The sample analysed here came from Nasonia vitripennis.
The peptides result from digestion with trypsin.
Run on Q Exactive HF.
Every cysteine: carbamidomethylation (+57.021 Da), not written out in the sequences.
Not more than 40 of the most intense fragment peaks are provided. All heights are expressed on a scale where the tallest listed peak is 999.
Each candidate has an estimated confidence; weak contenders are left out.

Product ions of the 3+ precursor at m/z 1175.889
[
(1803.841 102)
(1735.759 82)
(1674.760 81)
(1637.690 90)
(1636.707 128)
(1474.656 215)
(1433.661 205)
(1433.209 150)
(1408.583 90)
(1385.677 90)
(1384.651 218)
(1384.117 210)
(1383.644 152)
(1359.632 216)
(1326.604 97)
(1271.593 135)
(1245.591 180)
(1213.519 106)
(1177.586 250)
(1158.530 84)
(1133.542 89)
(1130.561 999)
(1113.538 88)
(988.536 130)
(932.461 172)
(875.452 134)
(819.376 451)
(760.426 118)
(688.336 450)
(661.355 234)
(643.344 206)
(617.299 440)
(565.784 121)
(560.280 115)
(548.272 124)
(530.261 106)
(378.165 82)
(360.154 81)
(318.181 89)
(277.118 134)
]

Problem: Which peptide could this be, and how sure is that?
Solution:
1) AVFETLVDIICDKMSESLDNDPTLMAGGGGQNK [99%]

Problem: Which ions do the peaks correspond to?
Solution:
mz,ion
1130.561,y12
819.376,y9
688.336,y8
617.299,y7
661.355,b6
1359.632,y14
1474.656,y15
643.344,b6-H2O
1245.591,y13
932.461,y10
875.452,b8
277.118,internal FE
988.536,b9
548.272,b5
565.784,y12++
760.426,b7
560.280,y6
530.261,b5-H2O
318.181,b3
1113.538,y12-NH3
378.165,internal FET
1674.760,y17
360.154,internal FET-H2O